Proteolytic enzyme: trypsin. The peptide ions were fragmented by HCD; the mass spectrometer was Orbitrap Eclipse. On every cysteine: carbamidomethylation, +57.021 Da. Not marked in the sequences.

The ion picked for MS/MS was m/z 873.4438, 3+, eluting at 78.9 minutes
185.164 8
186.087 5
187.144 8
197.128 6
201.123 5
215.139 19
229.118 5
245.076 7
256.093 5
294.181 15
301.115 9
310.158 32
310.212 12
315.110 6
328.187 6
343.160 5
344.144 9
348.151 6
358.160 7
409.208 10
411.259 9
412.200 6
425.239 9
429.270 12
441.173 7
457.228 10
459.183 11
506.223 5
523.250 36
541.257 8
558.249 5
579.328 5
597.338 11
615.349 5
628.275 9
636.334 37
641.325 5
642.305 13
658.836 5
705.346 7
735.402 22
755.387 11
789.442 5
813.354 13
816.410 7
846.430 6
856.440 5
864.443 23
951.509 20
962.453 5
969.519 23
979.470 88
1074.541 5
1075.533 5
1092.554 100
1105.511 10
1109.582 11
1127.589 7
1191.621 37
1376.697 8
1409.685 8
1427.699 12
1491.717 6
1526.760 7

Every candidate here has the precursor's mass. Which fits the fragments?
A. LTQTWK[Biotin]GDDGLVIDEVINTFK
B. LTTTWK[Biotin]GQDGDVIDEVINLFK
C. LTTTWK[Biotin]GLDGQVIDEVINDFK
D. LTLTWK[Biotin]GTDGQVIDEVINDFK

Option D, LTLTWK[Biotin]GTDGQVIDEVINDFK.

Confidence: 0.90
Ions assigned:
294.18	y2
409.21	y3
523.25	y4
636.33	y5
735.40	y6
864.44	y7
979.47	y8
1092.55	y9
1191.62	y10
1376.70	y12
1491.72	y13
215.14	b2
429.27	b4
615.35	b5
969.52	b6
1127.59	b8
1427.70	b11
1526.76	b12
506.22	y4-NH3
310.16	y5-NH3²⁺
846.43	y7-H2O
962.45	y8-NH3
1074.54	y9-H2O
1075.53	y9-NH3
197.13	b2-H2O
310.21	b3-H2O
411.26	b4-H2O
597.34	b5-H2O
951.51	b6-H2O
1109.58	b8-H2O
1409.69	b11-H2O
705.35	b11-H2O²⁺
187.14	a2
186.09	internal-GQ
201.12	internal-ID-CO
229.12	internal-ID
245.08	internal-DE
301.12	internal-DGQ
328.19	internal-VID
343.16	internal-IND
344.14	internal-DEV
358.16	internal-IDE
412.20	internal-K[Biotin]G
457.23	internal-VIDE
541.26	internal-WK[Biotin]
628.28	internal-K[Biotin]GTD
642.31	internal-TWK[Biotin]
755.39	internal-LTWK[Biotin]